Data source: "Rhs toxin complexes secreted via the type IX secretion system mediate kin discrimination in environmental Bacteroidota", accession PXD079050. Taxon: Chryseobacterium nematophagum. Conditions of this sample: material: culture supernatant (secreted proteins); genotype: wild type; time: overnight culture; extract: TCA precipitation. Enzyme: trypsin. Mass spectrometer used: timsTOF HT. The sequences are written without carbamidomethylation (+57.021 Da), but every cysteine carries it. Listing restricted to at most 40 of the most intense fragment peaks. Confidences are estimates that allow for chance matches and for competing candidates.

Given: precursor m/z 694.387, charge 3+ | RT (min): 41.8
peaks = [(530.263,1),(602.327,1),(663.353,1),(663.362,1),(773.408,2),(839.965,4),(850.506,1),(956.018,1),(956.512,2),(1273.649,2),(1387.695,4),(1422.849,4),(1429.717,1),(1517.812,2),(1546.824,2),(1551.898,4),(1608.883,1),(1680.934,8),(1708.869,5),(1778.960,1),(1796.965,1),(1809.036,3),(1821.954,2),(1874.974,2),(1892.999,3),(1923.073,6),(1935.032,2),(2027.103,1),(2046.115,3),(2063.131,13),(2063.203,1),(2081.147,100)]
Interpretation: GTNKQ(deam)EVRFGIASGVYLLK (confidence 90%); GTN(deam)KQEVRFGIASGVYLLK (confidence 10%)
The site of the modification is ambiguous.
Backbone bonds with an ion: 10 of 18; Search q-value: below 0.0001; Measured neutral mass: 2080.139 Da
Fragment annotation under the best match: b5 530.263 | b15^2+ 773.408 | y8 850.506 | y13 1422.849 | b14-17 1429.717 | y14 1551.898 | y15 1680.934 | b16 1708.869 | y16 1809.036 | b17 1821.954 | y17 1923.073 | b18 1935.032 | prec 2081.147